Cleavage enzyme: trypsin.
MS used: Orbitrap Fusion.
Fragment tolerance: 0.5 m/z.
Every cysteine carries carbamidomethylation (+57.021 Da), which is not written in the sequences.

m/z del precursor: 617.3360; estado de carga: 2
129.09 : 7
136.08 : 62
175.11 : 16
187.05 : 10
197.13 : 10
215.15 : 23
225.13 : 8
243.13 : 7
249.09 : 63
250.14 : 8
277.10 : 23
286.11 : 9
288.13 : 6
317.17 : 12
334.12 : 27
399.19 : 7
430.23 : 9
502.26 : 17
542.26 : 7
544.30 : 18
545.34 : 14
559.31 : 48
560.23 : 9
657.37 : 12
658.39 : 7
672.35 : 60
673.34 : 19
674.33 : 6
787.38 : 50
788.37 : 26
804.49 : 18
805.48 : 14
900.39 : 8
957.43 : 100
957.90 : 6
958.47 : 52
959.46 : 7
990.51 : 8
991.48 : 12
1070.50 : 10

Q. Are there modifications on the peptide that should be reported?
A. No, none to report.

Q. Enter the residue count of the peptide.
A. Residues: 11.

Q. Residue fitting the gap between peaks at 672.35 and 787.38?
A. The interval measures 115.03 and matches aspartate (D), residue mass 115.03.

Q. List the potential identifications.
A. YLGLDLGPMVR (99%)

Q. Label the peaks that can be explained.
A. y1 175.11, y4 502.26, y5 559.31, y6 672.35, y7 787.38, y8 900.39, y9 957.43, y10 1070.50, b2 277.10, b3 334.12, y5-NH3 542.26, b4-NH3 430.23, b5-H2O 544.30, b6-H2O 657.37, a2 249.09, y5 iso1 560.23, y6 iso1 673.34, y7 iso1 788.37

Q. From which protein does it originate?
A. Ribose-phosphate pyrophosphokinase (prs, Q118N3), residues 40 to 50.

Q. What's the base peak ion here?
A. m/z 957.43 is due to y9, that is, the last 9 residues (GLDLGPMVR), charge 1+.

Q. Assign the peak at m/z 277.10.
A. The peak at m/z 277.10 comes from b2, that is, the first 2 residues (YL), charge 1+.